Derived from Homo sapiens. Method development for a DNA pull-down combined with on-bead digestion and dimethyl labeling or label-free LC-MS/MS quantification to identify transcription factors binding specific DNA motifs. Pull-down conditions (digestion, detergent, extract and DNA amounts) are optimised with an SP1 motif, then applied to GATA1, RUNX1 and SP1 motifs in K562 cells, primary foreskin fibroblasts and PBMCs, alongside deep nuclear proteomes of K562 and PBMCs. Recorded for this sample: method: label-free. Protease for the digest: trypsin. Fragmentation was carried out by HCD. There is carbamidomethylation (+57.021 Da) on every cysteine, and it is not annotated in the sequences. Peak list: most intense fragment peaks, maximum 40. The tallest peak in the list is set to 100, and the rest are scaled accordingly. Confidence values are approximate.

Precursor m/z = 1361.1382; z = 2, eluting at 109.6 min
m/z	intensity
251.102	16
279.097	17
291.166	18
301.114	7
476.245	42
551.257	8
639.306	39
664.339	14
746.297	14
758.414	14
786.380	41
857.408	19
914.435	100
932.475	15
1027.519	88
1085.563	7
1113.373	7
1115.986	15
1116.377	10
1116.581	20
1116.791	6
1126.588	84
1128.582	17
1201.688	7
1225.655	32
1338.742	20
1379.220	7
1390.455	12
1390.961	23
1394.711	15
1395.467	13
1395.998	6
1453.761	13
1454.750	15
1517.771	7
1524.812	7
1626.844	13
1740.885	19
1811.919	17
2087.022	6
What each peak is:
- a2, 251.102
- b2, 279.097
- y3, 291.166
- int NEG, 301.114
- y5, 476.245
- y6, 639.306
- b7-NH3, 746.297
- y7, 786.380
- y8, 857.408
- y9, 914.435
- y10, 1027.519
- y11, 1126.588
- y12, 1225.655
- y13, 1338.742
- y14, 1453.761
- y15, 1524.812
- y17, 1740.885
- y18, 1811.919
- y21, 2087.022
Peptide: DYLNEGAM(ox)ADTADLVVLGAFYGQGSK
ID confidence: near certain, 99%
Modifications: oxidation on M8
Precursor error: -0.8 ppm
Matched intensity: 71%
Bonds covered: 16 of 25
Taxon: Homo sapiens
Precursor neutral mass: 2720.262 Da
Order taken from the database: D1-Y2, L3-E5, G6-M8, D10-T11, G22-Q23, G24-K26